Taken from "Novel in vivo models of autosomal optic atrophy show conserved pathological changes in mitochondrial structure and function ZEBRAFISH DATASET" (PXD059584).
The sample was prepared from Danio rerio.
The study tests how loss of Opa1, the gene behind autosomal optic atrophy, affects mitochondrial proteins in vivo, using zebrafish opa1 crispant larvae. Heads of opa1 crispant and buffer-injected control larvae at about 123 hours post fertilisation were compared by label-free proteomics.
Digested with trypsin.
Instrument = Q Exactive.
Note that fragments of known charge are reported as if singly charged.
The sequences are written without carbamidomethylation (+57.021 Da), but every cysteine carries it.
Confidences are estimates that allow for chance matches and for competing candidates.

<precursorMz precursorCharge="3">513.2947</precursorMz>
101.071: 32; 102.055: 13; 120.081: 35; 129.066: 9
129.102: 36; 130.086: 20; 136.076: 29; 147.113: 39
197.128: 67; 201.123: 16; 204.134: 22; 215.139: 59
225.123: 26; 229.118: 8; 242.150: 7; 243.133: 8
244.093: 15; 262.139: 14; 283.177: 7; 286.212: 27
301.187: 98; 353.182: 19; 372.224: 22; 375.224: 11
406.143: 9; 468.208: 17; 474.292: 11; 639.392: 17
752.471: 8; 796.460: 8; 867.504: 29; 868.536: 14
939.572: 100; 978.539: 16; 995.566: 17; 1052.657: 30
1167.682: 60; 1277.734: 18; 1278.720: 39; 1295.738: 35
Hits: {"ELQDIAQRIVAPGK": "99%"}
Mods: none | Calculated mass: 1536.8624 Da | Matched intensity: 71% | Backbone bonds with an ion: 9 of 13 | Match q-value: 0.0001 | Protein: Fructose-bisphosphate aldolase C-B (aldocb, Q8JH70) | Precursor neutral mass: 1536.862 Da
Ion assignments: 147.113 [y1], 204.134 [y2], 301.187 [y3], 372.224 [y4], 868.536 [y8], 939.572 [y9], 1052.657 [y10], 1167.682 [y11], 1295.738 [y12], 243.133 [b2], 129.102 [y1-H2O], 130.086 [y1-NH3], 283.177 [y3-H2O], 1277.734 [y12-H2O], 1278.720 [y12-NH3], 225.123 [b2-H2O], 353.182 [b3-H2O], 468.208 [b4-H2O], 102.055 [a1], 215.139 [a2], 201.123 [DI-CO internal], 229.118 [DI internal], 242.150 [LQ internal], 244.093 [QD internal], 101.071 [Imm-Q]